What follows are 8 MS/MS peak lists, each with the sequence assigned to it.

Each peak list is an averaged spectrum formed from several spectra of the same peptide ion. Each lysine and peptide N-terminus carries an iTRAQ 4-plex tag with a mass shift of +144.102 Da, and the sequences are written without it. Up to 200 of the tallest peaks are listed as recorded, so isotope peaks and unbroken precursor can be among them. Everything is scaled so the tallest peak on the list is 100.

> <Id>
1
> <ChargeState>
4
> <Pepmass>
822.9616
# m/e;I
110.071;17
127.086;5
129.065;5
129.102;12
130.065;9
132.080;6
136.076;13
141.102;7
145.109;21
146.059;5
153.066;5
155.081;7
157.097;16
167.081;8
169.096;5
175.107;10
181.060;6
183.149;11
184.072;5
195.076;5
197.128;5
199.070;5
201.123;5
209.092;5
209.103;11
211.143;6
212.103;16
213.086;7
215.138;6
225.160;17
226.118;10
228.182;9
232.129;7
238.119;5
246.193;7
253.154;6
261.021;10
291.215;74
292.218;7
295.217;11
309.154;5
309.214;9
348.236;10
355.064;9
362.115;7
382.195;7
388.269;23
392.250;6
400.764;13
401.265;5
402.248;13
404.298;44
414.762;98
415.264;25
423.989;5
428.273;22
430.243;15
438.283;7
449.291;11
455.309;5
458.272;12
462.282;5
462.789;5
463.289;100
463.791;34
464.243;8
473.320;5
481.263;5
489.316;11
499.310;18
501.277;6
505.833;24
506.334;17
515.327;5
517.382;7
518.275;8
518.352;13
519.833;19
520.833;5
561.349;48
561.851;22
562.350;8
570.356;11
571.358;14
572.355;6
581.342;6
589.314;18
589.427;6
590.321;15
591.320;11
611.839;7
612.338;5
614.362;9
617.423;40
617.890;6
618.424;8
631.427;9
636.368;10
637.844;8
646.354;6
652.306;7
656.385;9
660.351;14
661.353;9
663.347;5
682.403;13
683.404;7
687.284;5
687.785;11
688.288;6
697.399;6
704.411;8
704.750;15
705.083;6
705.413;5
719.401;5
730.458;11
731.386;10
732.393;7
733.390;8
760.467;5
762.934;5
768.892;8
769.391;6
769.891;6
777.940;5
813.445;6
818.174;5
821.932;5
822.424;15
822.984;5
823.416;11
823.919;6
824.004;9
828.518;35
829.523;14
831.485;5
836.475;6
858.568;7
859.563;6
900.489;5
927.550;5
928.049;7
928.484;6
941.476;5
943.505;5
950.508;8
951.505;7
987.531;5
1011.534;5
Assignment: TKVPNPLTISTTEM(ox)EKFYENILK, 0.99
Matched intensity: 44%
Source protein: Merozoite surface protein 1 (MSP1, Q8I0U8)
Location: 986-1008
Annotated peaks:
y1: 291.215
y2: 404.298
y3: 517.382
y4: 631.427
y5: 760.467
b2: 518.352
b3: 617.423
b3^2: 309.214
b5: 828.518
b5^2: 414.762
b6^2: 463.289
b7^2: 519.833
b8^2: 570.356
b8-H2O^2: 561.349
b9-H2O^2: 617.890
b14-H2O^2: 900.489
a3: 589.427
int. PL-CO: 183.149
int. VP: 197.128
int. IS: 201.123
int. PL: 211.143
int. PN: 212.103
int. LT: 215.138
int. PNP: 309.154
int. EK: 402.248
int. PNPLTI: 636.368
Y immonium: 136.076
intact tag: 145.109
y1 iso1: 292.218
b5^2 iso1: 415.264
b6^2 iso1: 463.791
b8-H2O^2 iso1: 561.851
b8-H2O^2 iso2: 562.350
b3 iso1: 618.424
b5 iso1: 829.523

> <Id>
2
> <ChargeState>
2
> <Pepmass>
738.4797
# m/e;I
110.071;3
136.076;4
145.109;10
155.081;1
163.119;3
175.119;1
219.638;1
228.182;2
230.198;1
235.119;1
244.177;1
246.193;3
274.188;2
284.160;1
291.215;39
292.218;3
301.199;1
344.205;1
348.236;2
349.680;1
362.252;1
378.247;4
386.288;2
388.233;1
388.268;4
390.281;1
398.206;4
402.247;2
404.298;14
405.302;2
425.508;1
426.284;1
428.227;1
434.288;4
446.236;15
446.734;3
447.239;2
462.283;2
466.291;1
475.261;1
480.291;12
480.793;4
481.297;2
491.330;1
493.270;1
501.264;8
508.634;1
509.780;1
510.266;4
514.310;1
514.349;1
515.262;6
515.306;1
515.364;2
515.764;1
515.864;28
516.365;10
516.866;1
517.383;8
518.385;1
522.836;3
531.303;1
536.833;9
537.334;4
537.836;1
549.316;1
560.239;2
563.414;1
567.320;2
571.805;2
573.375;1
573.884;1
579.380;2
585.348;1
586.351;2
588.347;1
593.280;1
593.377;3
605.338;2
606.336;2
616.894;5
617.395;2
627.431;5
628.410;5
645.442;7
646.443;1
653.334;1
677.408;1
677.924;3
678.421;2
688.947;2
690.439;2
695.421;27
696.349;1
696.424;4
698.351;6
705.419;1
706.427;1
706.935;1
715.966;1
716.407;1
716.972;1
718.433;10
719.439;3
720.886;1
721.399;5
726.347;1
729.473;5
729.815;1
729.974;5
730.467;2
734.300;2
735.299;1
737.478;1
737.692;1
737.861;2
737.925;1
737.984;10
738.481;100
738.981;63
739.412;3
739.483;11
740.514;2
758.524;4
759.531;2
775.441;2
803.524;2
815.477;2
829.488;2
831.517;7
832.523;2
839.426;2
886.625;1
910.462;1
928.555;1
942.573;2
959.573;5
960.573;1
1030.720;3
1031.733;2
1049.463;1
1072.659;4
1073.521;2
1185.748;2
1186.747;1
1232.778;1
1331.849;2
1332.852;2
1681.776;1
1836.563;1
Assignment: VSDKIQLIK, 0.99
Matched intensity: 68%
Source protein: Phosphoglycerate kinase (PGK, P27362)
Location: 216-224
Annotated peaks:
y1: 291.215
y2: 404.298
y3: 517.383
y4: 645.442
y5: 758.524
y6: 1030.720
y6^2: 515.864
y7^2: 573.375
y8: 1232.778
y8^2: 616.894
b1: 244.177
b3: 446.236
b4: 718.433
b5: 831.517
b6: 959.573
b6^2: 480.291
b7: 1072.659
b7^2: 536.833
b8: 1185.748
b8^2: 593.377
y1-NH3: 274.188
y2-H2O: 386.288
y4-H2O: 627.431
y4-NH3: 628.410
b3-H2O: 428.227
a4: 690.439
a5: 803.524
prec-H2O^2: 729.473
prec^2: 738.481
int. DK: 388.233
int. SDK: 475.261
int. KIQ: 514.349
int. SDKI: 588.347
intact tag: 145.109
y1 iso1: 292.218
y2 iso1: 405.302
b3 iso1: 447.239
b6^2 iso1: 480.793
b6^2 iso2: 481.297
y6^2 iso1: 516.365
y6^2 iso2: 516.866
y3 iso1: 518.385
b7^2 iso1: 537.334
b7^2 iso2: 537.836
y7^2 iso1: 573.884
y8^2 iso1: 617.395
y4 iso1: 646.443
b4 iso1: 719.439
prec-H2O^2 iso1: 729.974
prec-H2O^2 iso2: 730.467
prec^2 iso1: 738.981
prec^2 iso2: 739.483
y5 iso1: 759.531
b5 iso1: 832.523
b6 iso1: 960.573
y6 iso1: 1031.733
b8 iso1: 1186.747

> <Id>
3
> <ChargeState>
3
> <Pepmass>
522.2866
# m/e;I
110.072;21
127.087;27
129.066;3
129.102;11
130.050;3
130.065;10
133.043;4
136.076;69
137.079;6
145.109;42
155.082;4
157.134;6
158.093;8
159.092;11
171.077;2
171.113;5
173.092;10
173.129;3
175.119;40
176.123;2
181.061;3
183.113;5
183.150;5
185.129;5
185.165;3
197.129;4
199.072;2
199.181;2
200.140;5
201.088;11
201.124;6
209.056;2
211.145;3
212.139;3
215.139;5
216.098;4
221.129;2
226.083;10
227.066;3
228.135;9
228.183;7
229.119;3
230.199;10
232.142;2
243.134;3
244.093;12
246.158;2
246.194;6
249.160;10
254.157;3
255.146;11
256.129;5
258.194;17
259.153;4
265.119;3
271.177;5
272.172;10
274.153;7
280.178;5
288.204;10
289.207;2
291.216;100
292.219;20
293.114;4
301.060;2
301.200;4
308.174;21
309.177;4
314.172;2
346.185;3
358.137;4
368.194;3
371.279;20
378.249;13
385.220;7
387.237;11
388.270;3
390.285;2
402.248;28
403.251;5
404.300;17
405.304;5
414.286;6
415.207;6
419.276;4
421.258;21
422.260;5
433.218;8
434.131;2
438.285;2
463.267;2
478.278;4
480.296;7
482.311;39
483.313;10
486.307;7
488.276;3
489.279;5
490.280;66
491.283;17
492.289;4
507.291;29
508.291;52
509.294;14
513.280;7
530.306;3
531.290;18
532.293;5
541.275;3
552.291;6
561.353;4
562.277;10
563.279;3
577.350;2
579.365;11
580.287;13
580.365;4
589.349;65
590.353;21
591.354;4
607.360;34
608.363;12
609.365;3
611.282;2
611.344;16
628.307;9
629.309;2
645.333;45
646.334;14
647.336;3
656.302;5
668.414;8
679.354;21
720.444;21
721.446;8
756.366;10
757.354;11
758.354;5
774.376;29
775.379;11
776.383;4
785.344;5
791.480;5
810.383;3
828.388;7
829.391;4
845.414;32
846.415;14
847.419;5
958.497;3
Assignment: YLSVLAENENLR, 0.99
Matched intensity: 58%
Annotated peaks:
y1: 175.119
y2: 288.204
y3: 402.248
y4: 531.290
y5: 645.333
y6: 774.376
y7: 845.414
y8: 958.497
b1: 308.174
b2: 421.258
b3: 508.291
b4: 607.360
b5: 720.444
b6: 791.480
y1-NH3: 158.093
y2-NH3: 271.177
y3-NH3: 385.220
y4-H2O: 513.280
y5-NH3: 628.307
y6-H2O: 756.366
y6-NH3: 757.354
y7-NH3: 828.388
b3-H2O: 490.280
b4-H2O: 589.349
a1: 280.178
a3: 480.296
a4: 579.365
int. LA-CO: 157.134
int. AE-CO: 173.092
int. LS-CO: 173.129
int. LS-H2O: 183.113
int. LA: 185.129
int. NL-CO: 200.140
int. AE: 201.088
int. LS: 201.124
int. EN-CO: 216.098
int. EN-H2O: 226.083
int. NL: 228.135
int. EN: 244.093
int. LAE: 314.172
int. NEN: 358.137
Y immonium: 136.076
intact tag: 145.109
Y immonium iso1: 137.079
y1 iso1: 176.123
y2 iso1: 289.207
b1 iso1: 309.177
y3 iso1: 403.251
b2 iso1: 422.260
b3-H2O iso1: 491.283
b3-H2O iso2: 492.289
b3 iso1: 509.294
y4 iso1: 532.293
a4 iso1: 580.365
b4-H2O iso1: 590.353
b4-H2O iso2: 591.354
b4 iso1: 608.363
b4 iso2: 609.365
y5-NH3 iso1: 629.309
y5 iso1: 646.334
y5 iso2: 647.336
b5 iso1: 721.446
y6-NH3 iso1: 758.354
y6 iso1: 775.379
y6 iso2: 776.383
y7-NH3 iso1: 829.391
y7 iso1: 846.415
y7 iso2: 847.419

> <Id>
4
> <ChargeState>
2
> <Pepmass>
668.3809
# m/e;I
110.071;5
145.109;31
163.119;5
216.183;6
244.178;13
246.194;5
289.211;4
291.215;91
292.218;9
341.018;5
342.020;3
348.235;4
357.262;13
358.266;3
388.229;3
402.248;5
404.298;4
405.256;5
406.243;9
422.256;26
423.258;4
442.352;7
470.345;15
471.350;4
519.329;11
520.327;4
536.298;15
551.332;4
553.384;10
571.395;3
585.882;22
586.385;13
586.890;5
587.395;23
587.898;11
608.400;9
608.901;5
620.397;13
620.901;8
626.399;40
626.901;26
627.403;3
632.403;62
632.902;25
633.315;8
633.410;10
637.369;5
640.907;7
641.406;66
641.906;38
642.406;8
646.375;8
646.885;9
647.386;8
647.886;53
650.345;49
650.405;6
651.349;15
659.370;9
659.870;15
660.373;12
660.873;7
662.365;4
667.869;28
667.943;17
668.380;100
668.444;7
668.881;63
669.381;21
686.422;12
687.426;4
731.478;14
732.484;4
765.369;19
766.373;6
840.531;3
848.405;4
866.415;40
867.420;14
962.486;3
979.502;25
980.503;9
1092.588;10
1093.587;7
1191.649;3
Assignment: VILTDNNMK, 0.99
Matched intensity: 52%
Annotated peaks:
y1: 291.215
y2: 422.256
y3: 536.298
y4: 650.345
y5: 765.369
y6: 866.415
y7: 979.502
y8: 1092.588
b1: 244.178
b2: 357.262
b3: 470.345
b4: 571.395
b5: 686.422
y4-NH3: 633.315
y6-H2O: 848.405
b4-H2O: 553.384
a1: 216.183
a3: 442.352
prec-H2O^2: 659.370
prec-NH3^2: 659.870
prec^2: 668.380
intact tag: 145.109
y1 iso1: 292.218
b2 iso1: 358.266
y2 iso1: 423.258
b3 iso1: 471.350
y4 iso1: 651.349
prec-NH3^2 iso1: 660.373
prec-NH3^2 iso2: 660.873
prec^2 iso1: 668.881
prec^2 iso2: 669.381
b5 iso1: 687.426
y5 iso1: 766.373
y6 iso1: 867.420
y7 iso1: 980.503
y8 iso1: 1093.587

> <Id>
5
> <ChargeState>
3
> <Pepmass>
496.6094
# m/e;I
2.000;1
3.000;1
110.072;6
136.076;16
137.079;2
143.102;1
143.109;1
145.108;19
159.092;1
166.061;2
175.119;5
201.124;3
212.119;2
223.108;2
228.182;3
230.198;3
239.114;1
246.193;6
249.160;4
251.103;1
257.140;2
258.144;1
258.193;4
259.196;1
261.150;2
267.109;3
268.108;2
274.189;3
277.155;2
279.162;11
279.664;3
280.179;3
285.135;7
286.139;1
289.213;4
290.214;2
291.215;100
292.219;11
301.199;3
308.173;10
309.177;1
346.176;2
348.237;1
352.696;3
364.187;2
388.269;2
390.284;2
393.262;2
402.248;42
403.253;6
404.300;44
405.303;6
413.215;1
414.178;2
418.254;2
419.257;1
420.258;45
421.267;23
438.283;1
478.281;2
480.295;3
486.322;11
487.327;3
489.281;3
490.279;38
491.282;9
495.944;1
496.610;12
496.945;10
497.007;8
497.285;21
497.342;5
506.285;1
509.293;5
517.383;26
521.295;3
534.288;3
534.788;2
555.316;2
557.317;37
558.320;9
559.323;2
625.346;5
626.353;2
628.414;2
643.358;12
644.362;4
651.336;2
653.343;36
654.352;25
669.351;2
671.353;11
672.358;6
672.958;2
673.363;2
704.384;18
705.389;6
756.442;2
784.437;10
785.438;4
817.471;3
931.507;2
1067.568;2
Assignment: YISYIFHEK, 0.99
Matched intensity: 74%
Annotated peaks:
y1: 291.215
y2: 420.258
y3: 557.317
y3^2: 279.162
y4: 704.384
y4^2: 352.696
y5: 817.471
y7: 1067.568
y7^2: 534.288
b1: 308.173
b4: 671.353
b5: 784.437
b6: 931.507
y1-NH3: 274.189
y2-H2O: 402.248
b3-H2O: 490.279
b4-H2O: 653.343
a1: 280.179
a2: 393.262
a3: 480.295
a4: 643.358
a5: 756.442
prec^3: 496.610
int. IS: 201.124
int. SY-CO: 223.108
int. HE-CO: 239.114
int. YI-CO: 249.160
int. SY: 251.103
int. FH-CO: 257.140
int. HE: 267.109
int. YI: 277.155
int. FH: 285.135
int. ISY-H2O: 346.176
int. ISY: 364.187
int. FHE: 414.178
H immonium: 110.072
Y immonium: 136.076
intact tag: 145.108
Y immonium iso1: 137.079
y3^2 iso1: 279.664
int. FH iso1: 286.139
y1 iso1: 292.219
b1 iso1: 309.177
y2-H2O iso1: 403.253
y2 iso1: 421.267
b3-H2O iso1: 491.282
prec^3 iso1: 496.945
y7^2 iso1: 534.788
y3 iso1: 558.320
y3 iso2: 559.323
a4 iso1: 644.362
b4-H2O iso1: 654.352
b4 iso1: 672.358
b4 iso2: 673.363
y4 iso1: 705.389
b5 iso1: 785.438

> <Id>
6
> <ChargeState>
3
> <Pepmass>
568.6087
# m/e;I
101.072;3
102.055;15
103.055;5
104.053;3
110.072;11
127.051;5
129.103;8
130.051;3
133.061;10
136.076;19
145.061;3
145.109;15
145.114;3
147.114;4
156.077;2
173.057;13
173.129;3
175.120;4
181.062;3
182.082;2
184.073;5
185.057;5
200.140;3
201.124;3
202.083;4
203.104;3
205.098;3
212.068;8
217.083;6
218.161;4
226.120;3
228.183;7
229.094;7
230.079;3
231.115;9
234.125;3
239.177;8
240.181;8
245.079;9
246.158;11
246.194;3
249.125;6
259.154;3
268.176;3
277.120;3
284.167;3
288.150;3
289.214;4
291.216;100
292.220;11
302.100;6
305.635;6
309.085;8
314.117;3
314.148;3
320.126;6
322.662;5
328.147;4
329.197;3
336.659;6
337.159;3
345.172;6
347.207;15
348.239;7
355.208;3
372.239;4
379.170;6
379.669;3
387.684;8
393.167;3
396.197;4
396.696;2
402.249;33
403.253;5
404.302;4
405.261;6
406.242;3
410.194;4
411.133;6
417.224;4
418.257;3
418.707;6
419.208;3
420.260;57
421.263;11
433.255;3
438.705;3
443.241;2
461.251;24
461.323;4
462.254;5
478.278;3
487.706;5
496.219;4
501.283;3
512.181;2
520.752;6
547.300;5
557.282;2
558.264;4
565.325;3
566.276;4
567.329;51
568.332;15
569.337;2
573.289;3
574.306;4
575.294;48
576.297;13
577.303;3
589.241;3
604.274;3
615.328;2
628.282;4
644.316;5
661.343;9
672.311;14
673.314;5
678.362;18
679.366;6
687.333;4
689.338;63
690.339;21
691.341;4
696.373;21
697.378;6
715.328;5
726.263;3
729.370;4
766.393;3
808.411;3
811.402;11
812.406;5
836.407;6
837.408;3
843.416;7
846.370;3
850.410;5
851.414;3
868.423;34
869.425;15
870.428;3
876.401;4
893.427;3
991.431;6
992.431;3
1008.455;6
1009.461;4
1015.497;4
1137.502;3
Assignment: TTNNNFGDEFEK, 0.99
Matched intensity: 62%
Source protein: ABC transporter ATM1 (ABCB6, Q8IDH9)
Location: 297-308
Annotated peaks:
y1: 291.216
y2: 420.260
y3^2: 284.167
y4: 696.373
y5: 811.402
y6: 868.423
y7: 1015.497
b1: 246.158
b2: 347.207
b3: 461.251
b4: 575.294
b5: 689.338
b6: 836.407
b7: 893.427
b8: 1008.455
b9: 1137.502
y2-H2O: 402.249
y4-H2O: 678.362
y6-H2O: 850.410
b2-H2O: 329.197
b3-H2O: 443.241
b4-H2O: 557.282
b4-NH3: 558.264
b5-NH3: 672.311
b7-NH3: 876.401
b8-NH3: 991.431
a1: 218.161
a3: 433.255
a4: 547.300
a5: 661.343
a6: 808.411
int. GD-CO: 145.061
int. GD: 173.057
int. FG: 205.098
int. DE-CO: 217.083
int. NN: 229.094
int. DE: 245.079
int. EF-CO: 249.125
int. EF: 277.120
int. GDE: 302.100
int. FGD: 320.126
E immonium: 102.055
intact tag: 145.109
y1 iso1: 292.220
y2-H2O iso1: 403.253
y2 iso1: 421.263
b3 iso1: 462.254
b4 iso1: 576.297
b4 iso2: 577.303
b5-NH3 iso1: 673.314
y4-H2O iso1: 679.366
b5 iso1: 690.339
b5 iso2: 691.341
y4 iso1: 697.378
y5 iso1: 812.406
b6 iso1: 837.408
y6-H2O iso1: 851.414
y6 iso1: 869.425
y6 iso2: 870.428
b8-NH3 iso1: 992.431
b8 iso1: 1009.461

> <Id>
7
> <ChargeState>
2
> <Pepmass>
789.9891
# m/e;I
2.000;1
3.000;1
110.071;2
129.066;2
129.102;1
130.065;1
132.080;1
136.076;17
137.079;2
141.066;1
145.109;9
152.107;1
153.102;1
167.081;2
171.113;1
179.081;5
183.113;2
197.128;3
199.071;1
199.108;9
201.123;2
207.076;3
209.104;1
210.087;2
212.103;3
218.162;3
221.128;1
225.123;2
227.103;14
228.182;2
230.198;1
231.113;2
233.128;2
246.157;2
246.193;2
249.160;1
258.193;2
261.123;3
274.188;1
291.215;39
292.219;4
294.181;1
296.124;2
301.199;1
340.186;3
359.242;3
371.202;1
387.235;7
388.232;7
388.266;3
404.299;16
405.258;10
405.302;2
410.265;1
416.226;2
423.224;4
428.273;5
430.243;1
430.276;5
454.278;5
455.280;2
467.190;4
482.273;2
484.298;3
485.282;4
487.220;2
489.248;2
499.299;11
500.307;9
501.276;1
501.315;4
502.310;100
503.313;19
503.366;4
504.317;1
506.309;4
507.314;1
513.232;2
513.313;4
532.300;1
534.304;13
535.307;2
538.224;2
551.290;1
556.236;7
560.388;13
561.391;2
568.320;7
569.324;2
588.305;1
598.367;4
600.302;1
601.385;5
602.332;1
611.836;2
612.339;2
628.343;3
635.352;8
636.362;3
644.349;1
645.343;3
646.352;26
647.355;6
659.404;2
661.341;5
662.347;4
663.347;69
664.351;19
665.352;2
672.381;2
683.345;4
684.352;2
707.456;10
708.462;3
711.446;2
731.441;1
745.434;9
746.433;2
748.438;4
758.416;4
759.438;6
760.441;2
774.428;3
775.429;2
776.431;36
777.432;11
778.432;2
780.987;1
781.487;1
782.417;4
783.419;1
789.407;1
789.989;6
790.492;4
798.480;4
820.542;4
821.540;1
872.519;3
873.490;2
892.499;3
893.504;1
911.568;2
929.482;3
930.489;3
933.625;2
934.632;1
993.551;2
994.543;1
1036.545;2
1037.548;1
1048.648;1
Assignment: TLATDILFGVIK, 0.99
Matched intensity: 24%
Annotated peaks:
y1: 291.215
y2: 404.299
y3: 503.366
y4: 560.388
y5: 707.456
y6: 820.542
y7: 933.625
y8: 1048.648
b1: 246.157
b2: 359.242
b3: 430.276
b5: 646.352
b6: 759.438
b7: 872.519
y1-NH3: 274.188
b4-H2O: 513.313
b5-H2O: 628.343
a1: 218.162
a6: 731.441
prec-H2O^2: 780.987
prec^2: 789.989
intact tag: 145.109
y1 iso1: 292.219
y2 iso1: 405.302
y4 iso1: 561.391
b5 iso1: 647.355
y5 iso1: 708.462
b6 iso1: 760.441
prec-H2O^2 iso1: 781.487
prec^2 iso1: 790.492
y6 iso1: 821.540
y7 iso1: 934.632

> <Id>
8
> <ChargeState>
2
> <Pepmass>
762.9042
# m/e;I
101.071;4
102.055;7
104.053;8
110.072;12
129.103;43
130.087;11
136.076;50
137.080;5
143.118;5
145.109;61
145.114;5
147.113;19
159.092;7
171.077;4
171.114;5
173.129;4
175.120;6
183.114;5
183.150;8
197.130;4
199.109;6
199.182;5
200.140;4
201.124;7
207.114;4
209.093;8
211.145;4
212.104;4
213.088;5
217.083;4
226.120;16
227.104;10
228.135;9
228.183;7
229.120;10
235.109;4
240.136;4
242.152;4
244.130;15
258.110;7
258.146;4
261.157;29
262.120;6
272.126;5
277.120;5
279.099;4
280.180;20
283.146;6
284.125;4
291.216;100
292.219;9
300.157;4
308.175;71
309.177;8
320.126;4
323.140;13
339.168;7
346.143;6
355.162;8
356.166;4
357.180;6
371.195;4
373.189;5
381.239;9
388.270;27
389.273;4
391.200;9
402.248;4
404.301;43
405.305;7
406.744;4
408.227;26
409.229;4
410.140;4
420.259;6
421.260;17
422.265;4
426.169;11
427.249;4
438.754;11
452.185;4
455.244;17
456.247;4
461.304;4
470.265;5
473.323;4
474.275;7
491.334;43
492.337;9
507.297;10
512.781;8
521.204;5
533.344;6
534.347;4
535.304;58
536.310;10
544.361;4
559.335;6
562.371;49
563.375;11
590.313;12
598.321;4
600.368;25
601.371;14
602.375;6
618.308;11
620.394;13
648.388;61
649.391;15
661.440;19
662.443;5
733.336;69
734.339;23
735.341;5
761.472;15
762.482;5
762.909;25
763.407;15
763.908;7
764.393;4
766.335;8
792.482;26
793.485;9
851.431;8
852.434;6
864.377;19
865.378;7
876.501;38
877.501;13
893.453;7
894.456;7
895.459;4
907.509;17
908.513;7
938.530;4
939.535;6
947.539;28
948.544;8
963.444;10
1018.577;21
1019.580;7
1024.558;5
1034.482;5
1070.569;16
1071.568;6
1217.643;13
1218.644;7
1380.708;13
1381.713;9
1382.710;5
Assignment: YFYDMVASLK, 0.99
Matched intensity: 48%
Annotated peaks:
y1: 291.216
y2: 404.301
y3: 491.334
y4: 562.371
y5: 661.440
y6: 792.482
y7: 907.509
y8: 1070.569
y9: 1217.643
b1: 308.175
b2: 455.244
b3: 618.308
b4: 733.336
b5: 864.377
b6: 963.444
b7: 1034.482
y3-H2O: 473.323
y4-H2O: 544.361
a1: 280.180
a2: 427.249
a3: 590.313
prec^2: 762.909
int. VA-CO: 143.118
int. VA: 171.114
int. SL-CO: 173.129
int. SL-H2O: 183.114
int. SL: 201.124
int. VAS-H2O: 240.136
int. VAS: 258.146
int. YD: 279.099
int. DMV: 346.143
int. YDM: 410.140
int. FYD: 426.169
M immonium: 104.053
Y immonium: 136.076
intact tag: 145.109
Y immonium iso1: 137.080
y1 iso1: 292.219
b1 iso1: 309.177
y2 iso1: 405.305
b2 iso1: 456.247
y3 iso1: 492.337
y4 iso1: 563.375
y5 iso1: 662.443
b4 iso1: 734.339
b4 iso2: 735.341
prec^2 iso1: 763.407
prec^2 iso2: 763.908
y6 iso1: 793.485
b5 iso1: 865.378
y7 iso1: 908.513
y8 iso1: 1071.568
y9 iso1: 1218.644

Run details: The sample is from Plasmodium falciparum. MS/MS fragmentation: HCD.